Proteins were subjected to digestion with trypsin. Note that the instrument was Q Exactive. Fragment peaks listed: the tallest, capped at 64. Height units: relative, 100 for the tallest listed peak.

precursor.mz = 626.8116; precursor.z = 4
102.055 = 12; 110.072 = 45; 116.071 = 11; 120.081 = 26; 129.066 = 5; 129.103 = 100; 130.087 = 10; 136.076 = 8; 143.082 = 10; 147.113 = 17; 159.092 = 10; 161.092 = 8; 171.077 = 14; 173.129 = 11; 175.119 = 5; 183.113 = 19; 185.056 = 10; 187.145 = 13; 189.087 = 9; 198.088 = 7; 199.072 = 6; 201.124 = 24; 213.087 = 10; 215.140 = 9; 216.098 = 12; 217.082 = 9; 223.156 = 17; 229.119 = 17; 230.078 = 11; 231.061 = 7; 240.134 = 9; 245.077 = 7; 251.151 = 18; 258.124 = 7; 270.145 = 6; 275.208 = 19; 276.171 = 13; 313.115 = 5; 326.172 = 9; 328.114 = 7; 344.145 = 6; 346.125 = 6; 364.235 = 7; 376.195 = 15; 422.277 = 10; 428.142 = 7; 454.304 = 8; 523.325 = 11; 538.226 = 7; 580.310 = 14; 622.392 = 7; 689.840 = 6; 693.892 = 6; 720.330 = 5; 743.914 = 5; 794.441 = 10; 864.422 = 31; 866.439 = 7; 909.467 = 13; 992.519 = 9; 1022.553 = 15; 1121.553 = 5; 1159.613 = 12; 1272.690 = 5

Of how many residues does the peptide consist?
It contains 22 residues.

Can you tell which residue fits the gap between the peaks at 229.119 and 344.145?
Gap 115.026: aspartate (D), residue mass 115.027.

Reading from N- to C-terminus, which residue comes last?
Residue: lysine (K).

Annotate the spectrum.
{"147.11": "y1", "275.21": "y2", "422.28": "y3", "523.33": "y4", "622.39": "y5", "794.44": "y7", "909.47": "y8", "1022.55": "y9", "1159.61": "y10", "580.31": "y10(2+)", "1272.69": "y11", "743.91": "y13(2+)", "229.12": "b2", "344.15": "b3", "129.10": "y1-H2O", "130.09": "y1-NH3", "201.12": "a2", "328.11": "int. TDE-H2O", "346.13": "int. TDE", "364.24": "int. ILH", "102.06": "Imm-E", "110.07": "Imm-H", "120.08": "Imm-F"}

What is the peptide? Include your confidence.
LDDNTNTDETILHIDGDVTFKK, probability 0.99

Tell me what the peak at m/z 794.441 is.
The peak at m/z 794.441 is y7: the last 7 residues (GDVTFKK), charge 1+.

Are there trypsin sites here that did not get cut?
The number of missed sites is 1: after K21.